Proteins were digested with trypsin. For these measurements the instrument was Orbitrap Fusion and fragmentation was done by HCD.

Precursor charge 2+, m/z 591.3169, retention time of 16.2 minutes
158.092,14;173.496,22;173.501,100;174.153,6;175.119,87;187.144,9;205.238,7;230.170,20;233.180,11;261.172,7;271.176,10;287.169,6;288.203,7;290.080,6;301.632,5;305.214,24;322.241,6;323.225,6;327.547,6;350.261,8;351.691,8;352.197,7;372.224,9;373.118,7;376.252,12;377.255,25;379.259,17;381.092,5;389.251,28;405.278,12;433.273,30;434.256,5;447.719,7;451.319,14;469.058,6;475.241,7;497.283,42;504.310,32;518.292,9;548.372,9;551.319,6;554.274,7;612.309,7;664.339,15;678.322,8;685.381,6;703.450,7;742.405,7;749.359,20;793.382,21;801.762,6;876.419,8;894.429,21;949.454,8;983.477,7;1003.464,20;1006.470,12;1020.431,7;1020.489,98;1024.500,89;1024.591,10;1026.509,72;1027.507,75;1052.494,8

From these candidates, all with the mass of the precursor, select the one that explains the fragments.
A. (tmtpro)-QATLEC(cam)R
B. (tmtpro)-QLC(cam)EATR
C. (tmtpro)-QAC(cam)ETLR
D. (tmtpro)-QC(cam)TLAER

(tmtpro)-QAC(cam)ETLR, listed as C.

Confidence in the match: very high
Ions assigned:
m/z 175.119: y1+
m/z 288.203: y2+
m/z 389.251: y3+
m/z 518.292: y4+
m/z 678.322: y5+
m/z 749.359: y6+
m/z 433.273: b1+
m/z 504.310: b2+
m/z 664.339: b3+
m/z 793.382: b4+
m/z 894.429: b5+
m/z 158.092: y1-NH3+
m/z 271.176: y2-NH3+
m/z 372.224: y3-NH3+
m/z 876.419: b5-H2O+
m/z 405.278: a1+
m/z 305.214: tag ion